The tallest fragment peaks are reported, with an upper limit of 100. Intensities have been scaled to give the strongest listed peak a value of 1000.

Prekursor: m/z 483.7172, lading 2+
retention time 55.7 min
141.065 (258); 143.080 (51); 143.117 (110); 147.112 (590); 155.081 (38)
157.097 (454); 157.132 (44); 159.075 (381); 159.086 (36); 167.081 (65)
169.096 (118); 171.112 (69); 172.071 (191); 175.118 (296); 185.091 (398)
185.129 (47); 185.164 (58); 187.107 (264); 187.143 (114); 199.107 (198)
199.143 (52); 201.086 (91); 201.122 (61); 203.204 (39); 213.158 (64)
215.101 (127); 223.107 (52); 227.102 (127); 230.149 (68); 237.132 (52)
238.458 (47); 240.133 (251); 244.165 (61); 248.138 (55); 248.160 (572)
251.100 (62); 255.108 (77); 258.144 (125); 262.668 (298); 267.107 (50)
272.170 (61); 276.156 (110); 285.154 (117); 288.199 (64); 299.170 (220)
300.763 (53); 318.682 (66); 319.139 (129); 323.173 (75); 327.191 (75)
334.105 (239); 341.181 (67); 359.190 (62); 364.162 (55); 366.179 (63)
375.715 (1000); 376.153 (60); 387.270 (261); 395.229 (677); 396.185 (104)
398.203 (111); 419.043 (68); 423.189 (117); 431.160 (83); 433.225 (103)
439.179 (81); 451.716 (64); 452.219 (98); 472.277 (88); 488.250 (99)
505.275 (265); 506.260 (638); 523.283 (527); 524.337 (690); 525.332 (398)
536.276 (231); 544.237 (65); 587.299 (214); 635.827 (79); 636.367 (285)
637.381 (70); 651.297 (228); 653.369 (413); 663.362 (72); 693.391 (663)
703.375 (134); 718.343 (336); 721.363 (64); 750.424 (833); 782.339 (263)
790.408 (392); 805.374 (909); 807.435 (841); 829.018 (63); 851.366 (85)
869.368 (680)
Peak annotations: 147.112: y(1) | 276.156: y(2) | 423.189: y(3) | 536.276: y(4) | 651.297: y(5) | 782.339: y(6) | 869.368: y(7) | 185.091: b(2) | 431.160: b(4) | 544.237: b(5) | 258.144: y(2)-H2O | 359.190: y(3)-CH4SO | 472.277: y(4)-CH4SO | 587.299: y(5)-CH4SO | 718.343: y(6)-CH4SO | 805.374: y(7)-CH4SO | 851.366: y(7)-H2O | 167.081: b(2)-H2O | 157.097: a(2) | 451.716: p-CH4SO²⁺
Match: PSMDLM(+15.99)EK, 99%
Modified residues: oxidation on M6; Molecular formula: C39H67N9O15S2; Calculated mass: 965.4198 Da; Mass error: +0.0 ppm; Matched intensity: 26%; Bonds covered: 7 of 7; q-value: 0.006; Source protein: McrA (mcrA, G3EKH7); Location: 41-48; Neutral mass: 965.420 Da; Order taken from the database: none

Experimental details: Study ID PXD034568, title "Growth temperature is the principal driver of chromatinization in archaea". The sample: organism: Methanomassiliicoccus luminyensis; strain: DSM 25720; material: cells; extract: whole cell extract; time: 10 days growth. The protein sample was treated with trypsin for digestion. The mass spectrometer used was Q Exactive, with HCD as the fragmentation method.